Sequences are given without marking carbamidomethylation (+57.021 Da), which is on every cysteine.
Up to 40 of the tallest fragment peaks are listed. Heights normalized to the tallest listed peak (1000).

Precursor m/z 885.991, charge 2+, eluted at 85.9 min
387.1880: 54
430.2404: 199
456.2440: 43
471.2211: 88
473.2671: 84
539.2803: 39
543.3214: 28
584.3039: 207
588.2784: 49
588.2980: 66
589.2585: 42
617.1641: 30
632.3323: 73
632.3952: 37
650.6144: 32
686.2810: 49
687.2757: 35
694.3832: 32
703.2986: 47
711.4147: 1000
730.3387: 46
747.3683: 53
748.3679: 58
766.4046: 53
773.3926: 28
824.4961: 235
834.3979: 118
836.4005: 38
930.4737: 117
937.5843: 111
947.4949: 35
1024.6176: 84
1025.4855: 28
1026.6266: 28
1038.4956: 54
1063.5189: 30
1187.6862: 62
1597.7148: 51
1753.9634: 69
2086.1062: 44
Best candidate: LIDNQYSLIPALPSAR (0.99)
Mods: none
Calculated mass: 1769.9676 Da
From protein: Putative cargo-transport protein ypp1 (ypp1, O94441)
Residues: 71-86
Organism: Schizosaccharomyces pombe
Neutral mass: 1769.967 Da
Order taken from the database: L1-N4, P10-A11, P13-R16
Assigned peaks: 430.2404 is y4+, 456.2440 is b4+, 471.2211 is internal-IDNQ, 543.3214 is y5+, 584.3039 is b5+, 694.3832 is y7-NH3+, 711.4147 is y7+, 730.3387 is b6-NH3+, 747.3683 is b6+, 824.4961 is y8+, 834.3979 is b7+, 937.5843 is y9+, 947.4949 is b8+, 1024.6176 is y10+, 1187.6862 is y11+

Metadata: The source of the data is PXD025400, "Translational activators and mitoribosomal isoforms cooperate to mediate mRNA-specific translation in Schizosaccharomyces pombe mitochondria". Sample origin: Schizosaccharomyces pombe 927. Sample details: material: mitochondria; extract: anti-cMyc immunoprecipitate. Protease: trypsin. MS/MS acquired on timsTOF Pro.